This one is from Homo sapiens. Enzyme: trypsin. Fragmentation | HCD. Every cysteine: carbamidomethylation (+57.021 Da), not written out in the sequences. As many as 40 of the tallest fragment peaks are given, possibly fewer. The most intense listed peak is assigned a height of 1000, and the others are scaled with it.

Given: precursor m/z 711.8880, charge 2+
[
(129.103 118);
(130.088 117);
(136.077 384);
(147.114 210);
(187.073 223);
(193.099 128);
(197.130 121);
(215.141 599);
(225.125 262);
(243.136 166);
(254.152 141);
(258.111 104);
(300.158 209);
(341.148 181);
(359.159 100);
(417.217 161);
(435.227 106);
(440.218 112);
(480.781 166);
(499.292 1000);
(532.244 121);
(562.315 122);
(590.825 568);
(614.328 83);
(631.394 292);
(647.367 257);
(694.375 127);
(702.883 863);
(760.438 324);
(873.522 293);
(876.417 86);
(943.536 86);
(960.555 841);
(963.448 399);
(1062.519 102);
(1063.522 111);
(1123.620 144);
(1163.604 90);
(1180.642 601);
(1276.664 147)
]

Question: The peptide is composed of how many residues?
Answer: A total of 12 residues.

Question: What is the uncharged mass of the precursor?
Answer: 1421.761 Da, from (m/z − 1.00728) × 2.

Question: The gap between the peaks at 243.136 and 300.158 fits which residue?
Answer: The peaks are 57.022 apart, matching glycine (G) with residue mass 57.021.

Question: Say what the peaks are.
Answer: 129.103 y1-H2O, 130.088 y1-NH3, 136.077 imm Y, 147.114 y1, 215.141 a2, 225.125 b2-H2O, 243.136 b2, 258.111 internal EQ, 300.158 b3, 480.781 y8(2+), 532.244 b5-H2O, 562.315 y9(2+), 590.825 y10(2+), 631.394 y5, 647.367 y11(2+), 702.883 precursor-H2O(2+), 760.438 y6, 873.522 y7, 943.536 y8-NH3, 960.555 y8, 1123.620 y9, 1180.642 y10, 1276.664 b11

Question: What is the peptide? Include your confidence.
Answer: ELGYSLEQRTVK
Certainty: 99%
Next best: nothing close

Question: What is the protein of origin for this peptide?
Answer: Histone PARylation factor 1 (HPF1, Q9NWY4), residues 198 to 209.

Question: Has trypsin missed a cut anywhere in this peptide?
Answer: Missed cleavage count: 1; located after R9.

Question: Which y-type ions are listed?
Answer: y1, y5, y6, y7, y8, y9, y10 and y11.